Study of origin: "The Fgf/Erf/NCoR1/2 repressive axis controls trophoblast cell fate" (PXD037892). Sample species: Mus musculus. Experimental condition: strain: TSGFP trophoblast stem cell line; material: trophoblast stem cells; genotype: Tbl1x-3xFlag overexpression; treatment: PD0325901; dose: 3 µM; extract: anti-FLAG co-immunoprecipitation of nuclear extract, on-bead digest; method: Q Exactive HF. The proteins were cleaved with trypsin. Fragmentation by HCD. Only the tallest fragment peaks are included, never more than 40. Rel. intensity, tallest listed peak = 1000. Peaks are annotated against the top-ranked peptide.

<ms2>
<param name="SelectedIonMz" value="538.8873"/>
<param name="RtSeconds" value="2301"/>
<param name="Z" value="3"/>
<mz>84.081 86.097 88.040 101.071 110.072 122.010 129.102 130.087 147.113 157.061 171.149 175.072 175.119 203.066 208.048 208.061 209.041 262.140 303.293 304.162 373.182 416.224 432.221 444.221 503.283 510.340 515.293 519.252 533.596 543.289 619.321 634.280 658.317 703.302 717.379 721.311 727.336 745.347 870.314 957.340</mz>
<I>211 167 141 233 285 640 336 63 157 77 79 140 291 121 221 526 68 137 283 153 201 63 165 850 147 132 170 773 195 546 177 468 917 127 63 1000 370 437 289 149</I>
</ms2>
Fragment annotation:
88.040 → immonium D
101.071 → immonium Q
175.072 → DS-CO internal
175.119 → y1
203.066 → DS internal
304.162 → y2
373.182 → b3
416.224 → a4
432.221 → y3
444.221 → b4
515.293 → a5
519.252 → y4
543.289 → b5
634.280 → y5
658.317 → b6
703.302 → y6-H2O
721.311 → y6
727.336 → b7-H2O
745.347 → b7
870.314 → y7
957.340 → y8
Proposed sequence: RSEAVDSC[Methylthio]SDSQER
Probability correct: 99%
Alternative assignments: none
Formula: C59H99N21O28S2
Calculated mass: 1613.6410 Da
Cleavages seen: 11 of 13
From protein: Telomere-associated protein RIF1 (Rif1, Q6PR54)
Location: 1406-1419
Species: Mus musculus